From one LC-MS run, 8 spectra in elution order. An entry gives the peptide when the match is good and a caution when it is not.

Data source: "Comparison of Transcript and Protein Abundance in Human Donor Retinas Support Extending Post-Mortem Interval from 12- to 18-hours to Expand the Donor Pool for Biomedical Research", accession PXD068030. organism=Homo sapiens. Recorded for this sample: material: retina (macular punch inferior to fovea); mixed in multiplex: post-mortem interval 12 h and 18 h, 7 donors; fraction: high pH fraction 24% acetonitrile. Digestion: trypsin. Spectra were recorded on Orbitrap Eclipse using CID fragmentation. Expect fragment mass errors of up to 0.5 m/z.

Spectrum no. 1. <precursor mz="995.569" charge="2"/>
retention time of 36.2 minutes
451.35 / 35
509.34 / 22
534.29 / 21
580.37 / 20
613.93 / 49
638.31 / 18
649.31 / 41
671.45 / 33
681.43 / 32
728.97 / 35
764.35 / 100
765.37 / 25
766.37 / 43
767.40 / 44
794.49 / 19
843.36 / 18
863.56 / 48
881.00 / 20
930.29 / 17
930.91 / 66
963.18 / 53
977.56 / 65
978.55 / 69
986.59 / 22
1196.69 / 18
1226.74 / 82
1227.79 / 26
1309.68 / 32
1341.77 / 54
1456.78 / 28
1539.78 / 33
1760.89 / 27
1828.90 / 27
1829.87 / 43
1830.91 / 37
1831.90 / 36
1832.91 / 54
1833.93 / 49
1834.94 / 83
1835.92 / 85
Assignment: [TMTpro]-NDDDK[TMTpro]LTEK[TMTpro]
Reliability: almost certain
Backbone bonds with an ion: 7 of 8
Protein's organism: Homo sapiens
Observed mass: 1989.123 Da
Ion assignments:
451.35 / 35 "y1"
509.34 / 22 "none"
534.29 / 21 "b2"
580.37 / 20 "y2"
613.93 / 49 "y5^2"
638.31 / 18 "none"
649.31 / 41 "b3"
671.45 / 33 "y6^2"
681.43 / 32 "y3"
728.97 / 35 "y7^2"
764.35 / 100 "b4"
765.37 / 25 "b4+i"
766.37 / 43 "none"
767.40 / 44 "none"
794.49 / 19 "y4"
843.36 / 18 "none"
863.56 / 48 "none"
881.00 / 20 "none"
930.29 / 17 "none"
930.91 / 66 "none"
963.18 / 53 "none"
977.56 / 65 "none"
978.55 / 69 "none"
986.59 / 22 "parent-H2O^2"
1196.69 / 18 "b5"
1226.74 / 82 "y5"
1227.79 / 26 "y5+i"
1309.68 / 32 "b6"
1341.77 / 54 "y6"
1456.78 / 28 "y7"
1539.78 / 33 "b8"
1760.89 / 27 "none"
1828.90 / 27 "none"
1829.87 / 43 "none"
1830.91 / 37 "none"
1831.90 / 36 "none"
1832.91 / 54 "none"
1833.93 / 49 "none"
1834.94 / 83 "none"
1835.92 / 85 "none"

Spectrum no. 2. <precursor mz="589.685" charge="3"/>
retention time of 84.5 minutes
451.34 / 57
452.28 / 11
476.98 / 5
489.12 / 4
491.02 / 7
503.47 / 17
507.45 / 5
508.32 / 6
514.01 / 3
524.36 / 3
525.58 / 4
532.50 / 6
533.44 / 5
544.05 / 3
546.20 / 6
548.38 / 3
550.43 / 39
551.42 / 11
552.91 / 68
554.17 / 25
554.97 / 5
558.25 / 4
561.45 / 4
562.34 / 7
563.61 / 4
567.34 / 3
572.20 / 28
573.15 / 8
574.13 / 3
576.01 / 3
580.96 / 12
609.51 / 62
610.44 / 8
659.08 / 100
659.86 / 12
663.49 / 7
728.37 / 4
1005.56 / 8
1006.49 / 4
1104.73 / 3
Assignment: [TMTpro]-DLDDLEVLVK[TMTpro]
Reliability: almost certain
Backbone bonds with an ion: 4 of 9
Protein's organism: Homo sapiens
Observed mass: 1766.033 Da
Ion assignments:
451.34 / 57 "y1"
452.28 / 11 "y1+i"
476.98 / 5 "none"
489.12 / 4 "none"
491.02 / 7 "none"
503.47 / 17 "none"
507.45 / 5 "none"
508.32 / 6 "none"
514.01 / 3 "none"
524.36 / 3 "none"
525.58 / 4 "none"
532.50 / 6 "y2-H2O"
533.44 / 5 "none"
544.05 / 3 "none"
546.20 / 6 "none"
548.38 / 3 "none"
550.43 / 39 "y2"
551.42 / 11 "y2+i"
552.91 / 68 "b7^2"
554.17 / 25 "none"
554.97 / 5 "none"
558.25 / 4 "none"
561.45 / 4 "none"
562.34 / 7 "none"
563.61 / 4 "none"
567.34 / 3 "none"
572.20 / 28 "none"
573.15 / 8 "none"
574.13 / 3 "none"
576.01 / 3 "none"
580.96 / 12 "none"
609.51 / 62 "b8^2"
610.44 / 8 "none"
659.08 / 100 "b9^2"
659.86 / 12 "none"
663.49 / 7 "y3"
728.37 / 4 "none"
1005.56 / 8 "b6"
1006.49 / 4 "b6+i"
1104.73 / 3 "b7"

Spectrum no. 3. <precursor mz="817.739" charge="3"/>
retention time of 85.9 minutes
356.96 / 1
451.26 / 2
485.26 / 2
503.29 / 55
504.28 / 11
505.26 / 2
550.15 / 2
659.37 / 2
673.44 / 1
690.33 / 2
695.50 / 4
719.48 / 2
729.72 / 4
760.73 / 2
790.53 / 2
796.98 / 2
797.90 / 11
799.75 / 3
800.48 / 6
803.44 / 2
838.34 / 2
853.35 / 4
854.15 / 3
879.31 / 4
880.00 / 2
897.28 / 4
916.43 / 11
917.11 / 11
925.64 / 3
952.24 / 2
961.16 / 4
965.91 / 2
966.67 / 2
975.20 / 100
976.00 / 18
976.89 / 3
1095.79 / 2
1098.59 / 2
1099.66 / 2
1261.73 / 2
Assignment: [TMTpro]-SLEGFFIYEEEGSGVPGSSR
Reliability: highly likely
Backbone bonds with an ion: 8 of 19
Protein's organism: Homo sapiens
Observed mass: 2450.195 Da
Ion assignments:
356.96 / 1 "none"
451.26 / 2 "none"
485.26 / 2 "none"
503.29 / 55 "y5"
504.28 / 11 "y5+i"
505.26 / 2 "none"
550.15 / 2 "none"
659.37 / 2 "y7"
673.44 / 1 "none"
690.33 / 2 "none"
695.50 / 4 "none"
719.48 / 2 "none"
729.72 / 4 "none"
760.73 / 2 "b10^2"
790.53 / 2 "none"
796.98 / 2 "none"
797.90 / 11 "none"
799.75 / 3 "none"
800.48 / 6 "none"
803.44 / 2 "y9"
838.34 / 2 "none"
853.35 / 4 "b12^2"
854.15 / 3 "none"
879.31 / 4 "none"
880.00 / 2 "none"
897.28 / 4 "b13^2"
916.43 / 11 "b14-H2O^2"
917.11 / 11 "none"
925.64 / 3 "b14^2"
952.24 / 2 "none"
961.16 / 4 "none"
965.91 / 2 "none"
966.67 / 2 "none"
975.20 / 100 "b15^2"
976.00 / 18 "none"
976.89 / 3 "none"
1095.79 / 2 "none"
1098.59 / 2 "b7"
1099.66 / 2 "b7+i"
1261.73 / 2 "b8"

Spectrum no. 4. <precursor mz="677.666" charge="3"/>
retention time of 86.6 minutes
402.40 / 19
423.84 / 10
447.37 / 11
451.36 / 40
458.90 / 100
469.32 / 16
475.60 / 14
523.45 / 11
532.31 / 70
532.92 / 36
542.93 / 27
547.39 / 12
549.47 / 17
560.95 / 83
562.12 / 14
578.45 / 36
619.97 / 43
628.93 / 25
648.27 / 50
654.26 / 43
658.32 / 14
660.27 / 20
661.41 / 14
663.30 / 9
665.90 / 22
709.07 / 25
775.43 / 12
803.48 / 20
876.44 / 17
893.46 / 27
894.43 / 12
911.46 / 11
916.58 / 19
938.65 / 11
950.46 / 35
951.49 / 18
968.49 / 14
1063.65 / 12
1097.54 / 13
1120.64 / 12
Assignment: [TMTpro]-SGIGSC[Carbamidomethyl]AFATVEDYLH
Reliability: highly likely
Backbone bonds with an ion: 6 of 15
Protein's organism: Homo sapiens
Observed mass: 2029.976 Da
Ion assignments:
402.40 / 19 "none"
423.84 / 10 "none"
447.37 / 11 "none"
451.36 / 40 "none"
458.90 / 100 "none"
469.32 / 16 "none"
475.60 / 14 "none"
523.45 / 11 "none"
532.31 / 70 "none"
532.92 / 36 "none"
542.93 / 27 "b8^2"
547.39 / 12 "y4"
549.47 / 17 "none"
560.95 / 83 "none"
562.12 / 14 "none"
578.45 / 36 "b9^2"
619.97 / 43 "b10-H2O^2"
628.93 / 25 "b10^2"
648.27 / 50 "none"
654.26 / 43 "none"
658.32 / 14 "y5-H2O"
660.27 / 20 "none"
661.41 / 14 "none"
663.30 / 9 "y11^2"
665.90 / 22 "none"
709.07 / 25 "none"
775.43 / 12 "y6"
803.48 / 20 "none"
876.44 / 17 "y7"
893.46 / 27 "none"
894.43 / 12 "none"
911.46 / 11 "none"
916.58 / 19 "none"
938.65 / 11 "b15^2"
950.46 / 35 "none"
951.49 / 18 "none"
968.49 / 14 "none"
1063.65 / 12 "none"
1097.54 / 13 "none"
1120.64 / 12 "none"

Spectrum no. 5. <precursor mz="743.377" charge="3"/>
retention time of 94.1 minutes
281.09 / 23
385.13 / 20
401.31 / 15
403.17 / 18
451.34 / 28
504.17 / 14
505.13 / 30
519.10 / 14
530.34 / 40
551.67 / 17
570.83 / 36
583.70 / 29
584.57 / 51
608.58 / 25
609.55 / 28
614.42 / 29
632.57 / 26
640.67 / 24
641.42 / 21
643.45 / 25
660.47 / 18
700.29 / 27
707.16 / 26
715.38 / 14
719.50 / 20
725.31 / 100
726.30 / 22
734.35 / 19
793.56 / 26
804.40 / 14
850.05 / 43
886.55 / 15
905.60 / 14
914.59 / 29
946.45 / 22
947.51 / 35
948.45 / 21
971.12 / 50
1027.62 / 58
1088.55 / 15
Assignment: [TMTpro]-GNSDYADLSDGWLEIIR
Reliability: highly likely
Backbone bonds with an ion: 8 of 16
Protein's organism: Homo sapiens
Observed mass: 2227.109 Da
Ion assignments:
281.09 / 23 "none"
385.13 / 20 "none"
401.31 / 15 "y3"
403.17 / 18 "none"
451.34 / 28 "none"
504.17 / 14 "none"
505.13 / 30 "none"
519.10 / 14 "none"
530.34 / 40 "y4"
551.67 / 17 "none"
570.83 / 36 "b8^2"
583.70 / 29 "none"
584.57 / 51 "none"
608.58 / 25 "none"
609.55 / 28 "none"
614.42 / 29 "b9^2"
632.57 / 26 "none"
640.67 / 24 "none"
641.42 / 21 "none"
643.45 / 25 "y5"
660.47 / 18 "b4-H2O"
700.29 / 27 "b11^2"
707.16 / 26 "none"
715.38 / 14 "none"
719.50 / 20 "none"
725.31 / 100 "none"
726.30 / 22 "none"
734.35 / 19 "none"
793.56 / 26 "b12^2"
804.40 / 14 "none"
850.05 / 43 "b13^2"
886.55 / 15 "y7"
905.60 / 14 "b14-H2O^2"
914.59 / 29 "b14^2"
946.45 / 22 "none"
947.51 / 35 "none"
948.45 / 21 "none"
971.12 / 50 "b15^2"
1027.62 / 58 "b16^2 or b7"
1088.55 / 15 "y9"

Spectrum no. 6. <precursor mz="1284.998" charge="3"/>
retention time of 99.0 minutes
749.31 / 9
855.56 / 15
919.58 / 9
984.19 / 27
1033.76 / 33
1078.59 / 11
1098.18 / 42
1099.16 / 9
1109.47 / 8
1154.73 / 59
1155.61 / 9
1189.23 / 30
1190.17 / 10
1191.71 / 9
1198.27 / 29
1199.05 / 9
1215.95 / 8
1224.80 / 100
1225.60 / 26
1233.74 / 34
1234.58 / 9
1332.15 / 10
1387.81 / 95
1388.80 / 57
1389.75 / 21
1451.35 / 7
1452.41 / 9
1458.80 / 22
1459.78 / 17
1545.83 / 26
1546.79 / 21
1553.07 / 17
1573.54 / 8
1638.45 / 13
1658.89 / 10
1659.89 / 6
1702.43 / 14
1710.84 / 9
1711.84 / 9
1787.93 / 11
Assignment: [Acetyl]-AEAHQAVGFRPSLTSDGAEVELSAPVLQEIYLSGLR
Reliability: highly likely
Backbone bonds with an ion: 14 of 35
Protein's organism: Homo sapiens
Observed mass: 3851.972 Da
Ion assignments:
749.31 / 9 "b7"
855.56 / 15 "b16^2"
919.58 / 9 "b18^2"
984.19 / 27 "b19^2"
1033.76 / 33 "b20^2"
1078.59 / 11 "y9"
1098.18 / 42 "b21^2"
1099.16 / 9 "none"
1109.47 / 8 "b10"
1154.73 / 59 "b22^2"
1155.61 / 9 "none"
1189.23 / 30 "b23-H2O^2 or b34^3"
1190.17 / 10 "none"
1191.71 / 9 "y10"
1198.27 / 29 "b23^2"
1199.05 / 9 "none"
1215.95 / 8 "none"
1224.80 / 100 "none"
1225.60 / 26 "none"
1233.74 / 34 "b24^2"
1234.58 / 9 "none"
1332.15 / 10 "b26^2"
1387.81 / 95 "y12"
1388.80 / 57 "y12+i"
1389.75 / 21 "none"
1451.35 / 7 "none"
1452.41 / 9 "b28^2"
1458.80 / 22 "y13"
1459.78 / 17 "y13+i"
1545.83 / 26 "y14"
1546.79 / 21 "y14+i"
1553.07 / 17 "y29^2"
1573.54 / 8 "b30^2"
1638.45 / 13 "none"
1658.89 / 10 "y15"
1659.89 / 6 "y15+i"
1702.43 / 14 "none"
1710.84 / 9 "none"
1711.84 / 9 "none"
1787.93 / 11 "y16"

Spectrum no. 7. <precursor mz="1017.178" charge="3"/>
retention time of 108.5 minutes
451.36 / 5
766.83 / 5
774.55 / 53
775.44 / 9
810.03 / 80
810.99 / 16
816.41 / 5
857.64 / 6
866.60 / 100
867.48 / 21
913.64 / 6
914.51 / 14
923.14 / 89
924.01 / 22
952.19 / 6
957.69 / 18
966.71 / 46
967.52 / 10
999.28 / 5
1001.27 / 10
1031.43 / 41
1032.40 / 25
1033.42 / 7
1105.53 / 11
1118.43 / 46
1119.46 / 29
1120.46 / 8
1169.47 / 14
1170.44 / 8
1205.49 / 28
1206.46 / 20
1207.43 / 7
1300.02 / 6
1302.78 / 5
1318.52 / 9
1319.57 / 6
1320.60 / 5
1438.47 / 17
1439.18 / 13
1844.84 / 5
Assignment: [TMTpro]-ENGLDDQLMNLALLSSPEDMIEAAR
Reliability: about even
Observed mass: 3048.512 Da
Ion assignments:
451.36 / 5 "none"
766.83 / 5 "none"
774.55 / 53 "b11^2"
775.44 / 9 "none"
810.03 / 80 "b12^2"
810.99 / 16 "none"
816.41 / 5 "b5-NH3"
857.64 / 6 "b13-H2O^2"
866.60 / 100 "b13^2"
867.48 / 21 "none"
913.64 / 6 "none"
914.51 / 14 "none"
923.14 / 89 "b14^2"
924.01 / 22 "none"
952.19 / 6 "none"
957.69 / 18 "b15-H2O^2"
966.71 / 46 "b15^2"
967.52 / 10 "none"
999.28 / 5 "none"
1001.27 / 10 "b16-H2O^2"
1031.43 / 41 "y9"
1032.40 / 25 "y9+i"
1033.42 / 7 "none"
1105.53 / 11 "none"
1118.43 / 46 "y10"
1119.46 / 29 "y10+i"
1120.46 / 8 "none"
1169.47 / 14 "none"
1170.44 / 8 "none"
1205.49 / 28 "y11"
1206.46 / 20 "y11+i"
1207.43 / 7 "none"
1300.02 / 6 "none"
1302.78 / 5 "b21^2"
1318.52 / 9 "y12"
1319.57 / 6 "y12+i"
1320.60 / 5 "none"
1438.47 / 17 "b24^2"
1439.18 / 13 "none"
1844.84 / 5 "b14"

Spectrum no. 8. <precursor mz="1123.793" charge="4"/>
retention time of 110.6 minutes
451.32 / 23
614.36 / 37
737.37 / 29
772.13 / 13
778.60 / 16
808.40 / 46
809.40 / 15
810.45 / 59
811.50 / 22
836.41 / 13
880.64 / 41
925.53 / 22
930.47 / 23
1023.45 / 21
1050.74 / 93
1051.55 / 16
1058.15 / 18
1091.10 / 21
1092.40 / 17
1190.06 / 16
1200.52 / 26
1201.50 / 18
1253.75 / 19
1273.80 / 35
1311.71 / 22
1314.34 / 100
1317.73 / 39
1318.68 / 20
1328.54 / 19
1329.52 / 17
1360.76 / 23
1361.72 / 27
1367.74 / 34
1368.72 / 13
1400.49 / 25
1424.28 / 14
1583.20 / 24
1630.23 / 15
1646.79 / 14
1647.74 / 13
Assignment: [TMTpro]-DGFIASQGDGSC[Carbamidomethyl]FIVQQDLDYVTELTGADC[Carbamidomethyl]DPVYK[TMTpro]
Reliability: highly likely
Backbone bonds with an ion: 16 of 34
Protein's organism: Homo sapiens
Observed mass: 4491.143 Da
Ion assignments:
451.32 / 23 "y1"
614.36 / 37 "y2"
737.37 / 29 "b4"
772.13 / 13 "y11^2"
778.60 / 16 "none"
808.40 / 46 "b5"
809.40 / 15 "b5+i"
810.45 / 59 "y4"
811.50 / 22 "y4+i"
836.41 / 13 "y12^2"
880.64 / 41 "b14^2"
925.53 / 22 "y5"
930.47 / 23 "none"
1023.45 / 21 "b7"
1050.74 / 93 "none"
1051.55 / 16 "none"
1058.15 / 18 "b17^2"
1091.10 / 21 "none"
1092.40 / 17 "none"
1190.06 / 16 "y18^2"
1200.52 / 26 "y7"
1201.50 / 18 "y7+i"
1253.75 / 19 "y19^2"
1273.80 / 35 "none"
1311.71 / 22 "none"
1314.34 / 100 "none"
1317.73 / 39 "y20^2"
1318.68 / 20 "none"
1328.54 / 19 "y9"
1329.52 / 17 "y9+i"
1360.76 / 23 "b22^2"
1361.72 / 27 "none"
1367.74 / 34 "none"
1368.72 / 13 "none"
1400.49 / 25 "none"
1424.28 / 14 "none"
1583.20 / 24 "b26^2"
1630.23 / 15 "none"
1646.79 / 14 "b13 or b28^2"
1647.74 / 13 "none"